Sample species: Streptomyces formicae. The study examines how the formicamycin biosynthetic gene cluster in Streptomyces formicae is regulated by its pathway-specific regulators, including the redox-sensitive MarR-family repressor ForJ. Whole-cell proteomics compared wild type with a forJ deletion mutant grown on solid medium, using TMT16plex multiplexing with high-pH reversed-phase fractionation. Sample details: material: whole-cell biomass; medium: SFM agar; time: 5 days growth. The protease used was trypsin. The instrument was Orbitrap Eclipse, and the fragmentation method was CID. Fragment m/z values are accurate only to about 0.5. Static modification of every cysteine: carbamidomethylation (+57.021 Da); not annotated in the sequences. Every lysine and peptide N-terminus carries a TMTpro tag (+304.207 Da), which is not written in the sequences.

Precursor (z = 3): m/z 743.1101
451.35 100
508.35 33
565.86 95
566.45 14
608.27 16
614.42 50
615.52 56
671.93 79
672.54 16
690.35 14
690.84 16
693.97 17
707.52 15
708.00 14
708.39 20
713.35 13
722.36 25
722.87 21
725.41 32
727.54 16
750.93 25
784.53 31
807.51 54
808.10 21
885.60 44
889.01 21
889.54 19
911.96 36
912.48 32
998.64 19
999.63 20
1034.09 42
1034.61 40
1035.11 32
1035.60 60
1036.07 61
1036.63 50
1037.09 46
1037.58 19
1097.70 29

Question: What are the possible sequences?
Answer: YKDDVITGLYK (prob. 0.99)

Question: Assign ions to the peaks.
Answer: 451.35 [y1] | 565.86 [b4²⁺] | 671.93 [b6²⁺] | 615.52 [b5²⁺] | 807.51 [b9²⁺] | 614.42 [y2] | 885.60 [y5] | 508.35 [b3²⁺] | 784.53 [y4] | 1097.70 [y7] | 722.36 [b7²⁺] | 750.93 [b8²⁺] | 889.01 [b10²⁺] | 998.64 [y6] | 727.54 [y3]

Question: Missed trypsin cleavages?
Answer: 1 found, after K2.

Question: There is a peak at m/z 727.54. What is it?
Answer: m/z 727.54 corresponds to y3, i.e. the last 3 residues (LYK), charge 1+.

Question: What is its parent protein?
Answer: Dihydrolipoyl dehydrogenase (KY5_2165, A0A291Q6R6), residues 90 to 100.